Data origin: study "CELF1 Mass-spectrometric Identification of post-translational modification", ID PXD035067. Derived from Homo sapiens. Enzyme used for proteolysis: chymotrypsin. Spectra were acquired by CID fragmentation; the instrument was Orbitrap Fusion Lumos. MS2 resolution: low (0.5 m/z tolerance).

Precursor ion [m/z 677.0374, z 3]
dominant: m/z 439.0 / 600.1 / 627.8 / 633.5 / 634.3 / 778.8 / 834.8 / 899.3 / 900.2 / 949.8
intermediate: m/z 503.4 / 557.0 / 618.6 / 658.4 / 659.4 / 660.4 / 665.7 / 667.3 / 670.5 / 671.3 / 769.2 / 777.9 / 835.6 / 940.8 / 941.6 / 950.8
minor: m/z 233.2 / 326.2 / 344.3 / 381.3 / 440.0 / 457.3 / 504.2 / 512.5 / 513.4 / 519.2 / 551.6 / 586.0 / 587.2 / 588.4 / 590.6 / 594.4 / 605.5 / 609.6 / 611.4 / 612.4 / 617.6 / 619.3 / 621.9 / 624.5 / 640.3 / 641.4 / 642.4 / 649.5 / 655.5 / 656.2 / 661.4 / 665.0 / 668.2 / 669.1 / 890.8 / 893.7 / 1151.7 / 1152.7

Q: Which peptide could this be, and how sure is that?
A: AAKKHLEINPDHSIIETL
Estimated confidence: 0.99

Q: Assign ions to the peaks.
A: 233.2 is y(2); 649.5 is b(6); 503.4 is b(9)++; 609.6 is b(11)++; 777.9 is b(14)++; 834.8 is b(15)++; 557.0 is b(15)+++; 899.3 is b(16)++; 949.8 is b(17)++; 633.5 is b(17)+++; 344.3 is y(3)-H2O; 457.3 is y(4)-H2O; 769.2 is b(14)-H2O++; 600.1 is b(16)+++ or b(11)-H2O++

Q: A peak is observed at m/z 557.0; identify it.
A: What appears at m/z 557.0 is b(15)+++, namely the first 15 residues (AAKKHLEINPDHSII), charge 3+.

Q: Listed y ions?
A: y2.

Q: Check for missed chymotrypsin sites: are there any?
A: 1 in total, after L6.

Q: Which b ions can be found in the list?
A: b6, b9, b11, b14, b15, b16 and b17.